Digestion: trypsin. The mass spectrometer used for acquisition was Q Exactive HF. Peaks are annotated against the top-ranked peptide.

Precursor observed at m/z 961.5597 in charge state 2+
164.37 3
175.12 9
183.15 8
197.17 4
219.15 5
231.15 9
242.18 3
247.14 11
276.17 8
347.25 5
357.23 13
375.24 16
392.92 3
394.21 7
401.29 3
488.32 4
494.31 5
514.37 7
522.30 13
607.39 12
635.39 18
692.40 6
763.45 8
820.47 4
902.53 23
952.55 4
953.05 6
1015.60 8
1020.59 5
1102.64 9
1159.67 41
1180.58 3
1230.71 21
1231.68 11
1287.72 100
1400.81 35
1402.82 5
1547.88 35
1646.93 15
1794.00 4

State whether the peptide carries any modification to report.
No modifications to list.

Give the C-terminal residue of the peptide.
That is arginine (R).

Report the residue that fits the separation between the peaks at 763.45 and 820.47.
Difference 57.02, in line with glycine (G) (residue mass 57.02).

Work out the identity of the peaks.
{"y1": 175.12, "y3": 401.29, "y4": 514.37, "y8": 902.53, "y9": 1015.60, "y10": 1102.64, "y11": 1159.67, "y12": 1230.71, "y13": 1287.72, "y14": 1400.81, "y15": 1547.88, "y16": 1646.93, "y17": 1794.00, "b2": 276.17, "b3": 375.24, "b4": 522.30, "b5": 635.39, "b6": 692.40, "b7": 763.45, "b8": 820.47, "b10": 1020.59, "b3-H2O": 357.23, "a3": 347.25, "a4": 494.31, "a5": 607.39, "parent-H2O++": 952.55, "parent-NH3++": 953.05, "internal FV-CO": 219.15, "internal FV": 247.14, "internal FVF": 394.21}

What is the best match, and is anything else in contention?
KFVFLGAGSIGTTEILLR - 99%

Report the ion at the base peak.
It is y13 at m/z 1287.72: the last 13 residues (GAGSIGTTEILLR), charge 1+.

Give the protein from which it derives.
Cholesterol oxidase (ASPBRDRAFT_204420, A0A1L9URA2), residues 389 to 406.

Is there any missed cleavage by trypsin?
1: after K1.